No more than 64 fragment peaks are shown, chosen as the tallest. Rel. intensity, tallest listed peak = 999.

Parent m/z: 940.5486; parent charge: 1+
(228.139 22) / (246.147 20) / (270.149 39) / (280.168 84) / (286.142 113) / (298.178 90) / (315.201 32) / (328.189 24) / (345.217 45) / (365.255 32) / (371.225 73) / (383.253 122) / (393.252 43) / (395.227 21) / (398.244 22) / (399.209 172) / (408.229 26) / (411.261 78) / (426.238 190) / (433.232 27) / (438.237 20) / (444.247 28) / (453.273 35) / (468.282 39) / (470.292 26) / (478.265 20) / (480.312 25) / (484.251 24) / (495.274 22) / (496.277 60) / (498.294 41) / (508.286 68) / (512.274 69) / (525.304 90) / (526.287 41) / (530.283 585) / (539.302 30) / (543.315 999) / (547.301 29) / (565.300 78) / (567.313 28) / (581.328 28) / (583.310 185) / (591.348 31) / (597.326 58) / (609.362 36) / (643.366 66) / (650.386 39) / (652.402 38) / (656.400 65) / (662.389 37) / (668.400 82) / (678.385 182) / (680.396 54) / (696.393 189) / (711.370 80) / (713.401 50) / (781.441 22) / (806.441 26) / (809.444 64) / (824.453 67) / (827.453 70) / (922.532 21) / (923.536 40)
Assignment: LPSLPTAEL
Probability: 99%
Formula: C43H73N9O14
Calculated mass: 939.5277 Da
Error: +14.5 ppm
Matched intensity: 27%
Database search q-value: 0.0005
Source protein: Neurobeachin-like protein 2 (NBEAL2, Q6ZNJ1)
Residues: 459-467
Matched peaks: 270.149 (PTA internal) | 298.178 (b3) | 393.252 (b4-H2O) | 395.227 (PSLP internal) | 411.261 (b4) | 433.232 (y4) | 512.274 (y5-H2O) | 530.283 (y5) | 567.313 (PSLPTA internal) | 591.348 (b6-H2O) | 609.362 (b6) | 643.366 (y6) | 652.402 (a7) | 662.389 (b7-H2O) | 680.396 (b7) | 781.441 (a8) | 809.444 (b8) | 827.453 (y8) | 922.532 (prec-H2O)
Likely co-fragmented peptide: GLDIPTVQV [z=1] - 246.147 (y2) | 286.142 (b3) | 345.217 (y3) | 496.277 (b5) | 543.315 (y5) | 597.326 (b6) | 656.400 (y6) | 696.393 (b7) | 824.453 (b8)

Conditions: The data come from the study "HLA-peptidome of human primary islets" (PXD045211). The sample analysed here came from Homo sapiens. Conditions of this sample: material: pancreatic islets; clinical group: non-diabetic donor; treatment: none (untreated); extract: HLA class I-bound peptides (W6/32 immunoprecipitation). Was there a digestion step? No, the peptides were measured without protease treatment. Instrument | timsTOF SCP.